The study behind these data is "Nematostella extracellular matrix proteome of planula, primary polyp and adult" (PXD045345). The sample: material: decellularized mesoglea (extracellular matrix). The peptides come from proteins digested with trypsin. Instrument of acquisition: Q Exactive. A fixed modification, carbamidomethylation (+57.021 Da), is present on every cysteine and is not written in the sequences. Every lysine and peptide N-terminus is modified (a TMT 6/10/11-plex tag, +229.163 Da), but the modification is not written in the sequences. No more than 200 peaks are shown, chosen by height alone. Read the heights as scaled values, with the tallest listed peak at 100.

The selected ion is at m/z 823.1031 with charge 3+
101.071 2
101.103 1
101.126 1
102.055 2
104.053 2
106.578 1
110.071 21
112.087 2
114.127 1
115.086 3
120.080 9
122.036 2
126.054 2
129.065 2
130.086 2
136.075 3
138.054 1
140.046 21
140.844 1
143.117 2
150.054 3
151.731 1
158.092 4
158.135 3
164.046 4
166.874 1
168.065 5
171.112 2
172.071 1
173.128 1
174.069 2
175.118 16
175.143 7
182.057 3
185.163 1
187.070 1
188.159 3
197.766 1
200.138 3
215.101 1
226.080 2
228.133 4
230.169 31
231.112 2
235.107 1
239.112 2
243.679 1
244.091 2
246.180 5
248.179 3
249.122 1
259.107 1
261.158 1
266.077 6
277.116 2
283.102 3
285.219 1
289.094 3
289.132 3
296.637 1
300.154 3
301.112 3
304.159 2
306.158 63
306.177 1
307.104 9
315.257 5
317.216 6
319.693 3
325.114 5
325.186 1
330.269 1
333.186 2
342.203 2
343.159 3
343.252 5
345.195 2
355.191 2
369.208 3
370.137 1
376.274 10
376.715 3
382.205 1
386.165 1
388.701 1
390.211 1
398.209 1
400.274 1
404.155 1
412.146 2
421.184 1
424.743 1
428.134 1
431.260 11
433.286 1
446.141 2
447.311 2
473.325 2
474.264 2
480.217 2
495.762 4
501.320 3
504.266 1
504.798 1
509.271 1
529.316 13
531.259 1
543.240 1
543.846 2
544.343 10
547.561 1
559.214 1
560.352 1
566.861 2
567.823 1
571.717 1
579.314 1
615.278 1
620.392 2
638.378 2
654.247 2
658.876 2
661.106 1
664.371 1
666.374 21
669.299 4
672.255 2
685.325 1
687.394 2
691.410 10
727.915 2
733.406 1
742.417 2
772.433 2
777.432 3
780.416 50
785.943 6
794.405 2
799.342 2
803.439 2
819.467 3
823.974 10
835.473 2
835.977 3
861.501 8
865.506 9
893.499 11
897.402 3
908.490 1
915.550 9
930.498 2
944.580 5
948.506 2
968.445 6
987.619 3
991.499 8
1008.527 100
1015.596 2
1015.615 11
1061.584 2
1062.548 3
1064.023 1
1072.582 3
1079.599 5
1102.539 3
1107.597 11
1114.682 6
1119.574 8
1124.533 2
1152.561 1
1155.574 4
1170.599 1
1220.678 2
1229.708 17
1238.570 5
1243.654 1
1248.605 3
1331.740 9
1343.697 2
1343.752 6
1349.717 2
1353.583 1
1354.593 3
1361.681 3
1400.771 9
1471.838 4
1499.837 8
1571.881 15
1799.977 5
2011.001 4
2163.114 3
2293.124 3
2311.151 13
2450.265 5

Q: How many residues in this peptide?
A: Peptide length = 18 residues.

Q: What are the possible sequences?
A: IDKEAVDNGVAVEFTDMR, almost certain, 99%

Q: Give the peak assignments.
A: y1 = 175.118; y2 = 306.158; y3 = 421.184; y5 = 669.299; y7 = 897.402; y8 = 968.445; y10 = 1124.533; y11 = 1238.570; b1 = 343.252; b4 = 944.580; b5 = 1015.615; b6 = 1114.682; b7 = 1229.708; b8 = 1343.752; b9 = 1400.771; b10 = 1499.837; b11++ = 785.943; b12++ = 835.473; y1-NH3 = 158.092; y2-NH3 = 289.132; y3-NH3 = 404.155; b11-NH3++ = 777.432; a1 = 315.257; a5 = 987.619; a10 = 1471.838; int. GVA = 228.133; int. EAV = 300.154; int. VDNG = 386.165; imm. E = 102.055; imm. M = 104.053; imm. R-NH3 = 112.087; imm. F = 120.080; intact tag = 230.169

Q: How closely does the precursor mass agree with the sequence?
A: The error is +1.8 ppm, given a calculated m/z of 823.1016.

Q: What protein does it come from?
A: Cadherin 1 (A0A4Y6A8A5), residues 3416 to 3433 (other genes whose proteins hold it: 1).